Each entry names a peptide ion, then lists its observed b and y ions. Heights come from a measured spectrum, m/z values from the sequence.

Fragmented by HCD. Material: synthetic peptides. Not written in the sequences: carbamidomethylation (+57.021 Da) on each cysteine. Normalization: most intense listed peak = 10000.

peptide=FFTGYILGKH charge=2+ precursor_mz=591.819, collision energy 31
(156.077,8799) y1
(284.172,900) y2
(295.144,7700) b2
(341.193,4199) y3
(365.716,400) y6++
(394.227,700) y7++
(396.192,1500) b3
(444.751,3899) y8++
(453.213,300) b4
(454.277,3701) y4
(518.285,2400) y9++
(567.361,2900) y5
(616.277,500) b5
(729.361,300) b6
(730.425,1400) y6
(787.446,4600) y7
(842.445,200) b7
(888.494,10000) y8
(899.466,100) b8
(1027.561,300) b9
(1035.562,1000) y9

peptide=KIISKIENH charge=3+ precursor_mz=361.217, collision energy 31
(156.077,10000) y1
(242.186,476) b2
(256.627,714) y4++
(270.120,5715) y2
(320.674,1906) y5++
(355.270,714) b3
(364.190,4288) y6++
(399.162,6430) y3
(420.732,4288) y7++
(442.302,1429) b4
(477.274,2144) y8++
(512.246,6669) y4
(570.397,714) b5
(640.341,1667) y5
(727.373,7145) y6
(840.457,953) y7

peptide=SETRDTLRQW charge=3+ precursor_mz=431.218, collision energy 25
(205.097,300) y1
(217.082,1000) b2
(480.249,400) b8++
(487.762,200) y7++
(489.257,800) y3
(538.286,10000) y8++
(544.278,800) b9++
(602.341,500) y4
(602.807,2300) y9++
(690.305,300) b6
(703.389,100) y5

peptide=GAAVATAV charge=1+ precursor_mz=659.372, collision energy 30
(129.066,137) b2
(189.123,1781) y2
(200.103,3289) b3
(290.171,1781) y3
(299.171,6025) b4
(361.208,2739) y4
(370.208,10000) b5
(460.277,1506) y5
(471.256,8770) b6
(531.314,411) y6
(542.293,8628) b7

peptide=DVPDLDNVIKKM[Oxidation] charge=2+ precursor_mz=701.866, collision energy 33
(166.053,1100) y1
(215.103,900) b2
(294.148,1801) y2
(374.723,100) y6++
(422.243,1899) y3
(432.236,100) y7++
(488.778,1100) y8++
(535.327,1400) y4
(546.292,600) y9++
(594.818,10000) y10++
(634.396,400) y5
(644.352,300) y11++
(748.439,700) y6
(863.466,700) y7
(976.550,500) y8
(1091.577,400) y9
(1188.629,800) y10

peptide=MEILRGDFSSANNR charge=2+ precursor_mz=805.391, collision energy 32
(175.119,5400) y1
(261.090,9302) b2
(374.174,4800) b3
(403.205,900) y3
(487.258,1000) b4
(561.274,1000) y5
(562.266,1000) y10++
(643.360,1801) b5
(648.306,1899) y6
(675.350,10000) y12++
(795.374,9902) y7
(815.408,9600) b7
(910.401,1000) y8
(967.423,7798) y9
(1049.508,1500) b9
(1136.541,1300) b10
(1207.578,1899) b11
(1321.620,1200) b12
(1435.663,1899) b13

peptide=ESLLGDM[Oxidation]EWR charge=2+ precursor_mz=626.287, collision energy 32
(175.119,700) y1
(217.082,1300) b2
(330.166,1600) b3
(361.198,1000) y2
(405.166,100) y6++
(443.250,100) b4
(461.708,1000) y7++
(490.241,400) y3
(518.250,200) y8++
(637.276,1200) y4
(752.303,1000) y5
(809.325,10000) y6
(922.409,3501) y7
(1035.493,600) y8

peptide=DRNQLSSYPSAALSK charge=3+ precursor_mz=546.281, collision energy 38
(147.113,2200) y1
(193.593,100) b3++
(234.145,3899) y2
(257.622,1300) b4++
(272.135,700) b2
(314.164,500) b5++
(337.198,5298) y7++
(347.229,2600) y3
(357.680,600) b6++
(386.178,2100) b3
(401.196,200) b7++
(418.266,2100) y4
(418.729,100) y8++
(489.303,2100) y5
(514.237,9702) b4
(576.335,3999) y6
(610.289,300) b11++
(627.321,2400) b5
(673.388,10000) y7
(714.353,1200) b6
(801.385,3899) b7
(836.451,400) y8
(923.483,500) y9
(964.448,900) b8
(1010.515,300) y10

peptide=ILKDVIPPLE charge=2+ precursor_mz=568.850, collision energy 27
(148.060,700) y1
(227.175,400) b2
(261.145,200) y2
(358.197,1100) y3
(390.255,1500) b7++
(438.781,800) b8++
(455.250,10000) y4
(470.297,300) b4
(495.323,200) b9++
(568.334,200) y5
(569.366,1100) b5
(682.450,4399) b6
(779.503,600) b7
(876.555,300) b8
(910.524,1100) y8
(989.639,500) b9
(1023.608,200) y9

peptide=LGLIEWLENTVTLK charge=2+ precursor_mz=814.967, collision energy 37
(147.113,3999) y1
(171.113,3000) b2
(260.197,2000) y2
(284.197,10000) b3
(361.245,4600) y3
(397.281,600) b4
(460.313,2800) y4
(561.361,1899) y5
(675.404,2700) y6
(712.403,500) b6
(804.446,3799) y7
(917.530,3799) y8
(1103.609,3799) y9
(1232.652,2300) y10